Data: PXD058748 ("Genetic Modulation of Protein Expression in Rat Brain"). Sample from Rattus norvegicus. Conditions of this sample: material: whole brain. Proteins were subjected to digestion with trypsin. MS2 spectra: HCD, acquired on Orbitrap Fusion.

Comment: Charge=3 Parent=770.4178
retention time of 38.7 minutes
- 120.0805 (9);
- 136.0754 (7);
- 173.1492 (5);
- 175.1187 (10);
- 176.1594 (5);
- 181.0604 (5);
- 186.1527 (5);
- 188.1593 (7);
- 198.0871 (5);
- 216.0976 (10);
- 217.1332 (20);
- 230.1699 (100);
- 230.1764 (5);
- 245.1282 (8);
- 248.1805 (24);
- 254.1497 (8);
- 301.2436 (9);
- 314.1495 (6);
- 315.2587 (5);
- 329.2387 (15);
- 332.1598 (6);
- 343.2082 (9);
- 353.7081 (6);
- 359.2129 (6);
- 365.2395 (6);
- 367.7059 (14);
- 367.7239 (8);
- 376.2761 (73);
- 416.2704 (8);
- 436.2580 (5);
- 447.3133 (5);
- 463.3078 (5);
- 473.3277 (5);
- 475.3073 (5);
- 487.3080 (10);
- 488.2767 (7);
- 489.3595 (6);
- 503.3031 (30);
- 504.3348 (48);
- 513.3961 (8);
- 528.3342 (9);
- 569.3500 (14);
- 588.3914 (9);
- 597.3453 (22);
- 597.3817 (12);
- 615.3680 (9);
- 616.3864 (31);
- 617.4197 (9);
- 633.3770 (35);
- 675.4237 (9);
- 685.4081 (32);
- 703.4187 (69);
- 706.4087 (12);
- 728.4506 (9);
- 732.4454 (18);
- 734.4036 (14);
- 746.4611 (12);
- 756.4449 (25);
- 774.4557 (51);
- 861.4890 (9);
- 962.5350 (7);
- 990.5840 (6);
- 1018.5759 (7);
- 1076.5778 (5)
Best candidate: (tmt)-VSSLSAPFSQNTEVEQK(tmt)
Reliability: 0.99
Mods: a TMT 6/10/11-plex tag on the N-terminus and a TMT 6/10/11-plex tag on K17
Chemical formula: C95[13C]8H167N23[15N]2O34
Calculated monoisotopic mass: 2308.2316 Da
Precursor error: -0.0 ppm
Intensity explained: 72%
Cleavages seen: 14 of 16
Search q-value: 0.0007
Residues whose order the peaks leave open: P7-F8, S9-Q10
Peak assignments: immonium F at 120.08; internal SQ-H2O at 198.09; internal SQ at 216.10; internal PF-CO at 217.13; whole tag at 230.17; internal PF at 245.13; a1 at 301.24; internal PFS-H2O at 314.15; b1 at 329.24; internal PFS at 332.16; y1 at 376.28; b2 at 416.27; a3 at 475.31; y2-NH3 at 487.31; b3 at 503.30; y2 at 504.33; a4 at 588.39; y3-H2O at 615.37; b4 at 616.39; y3 at 633.38; a5 at 675.42; b5-H2O at 685.41; b5 at 703.42; y4 at 732.45; a6 at 746.46; b6-H2O at 756.44; b6 at 774.46; y5 at 861.49; y6 at 962.54; a8 at 990.58; b8 at 1018.58; y7 at 1076.58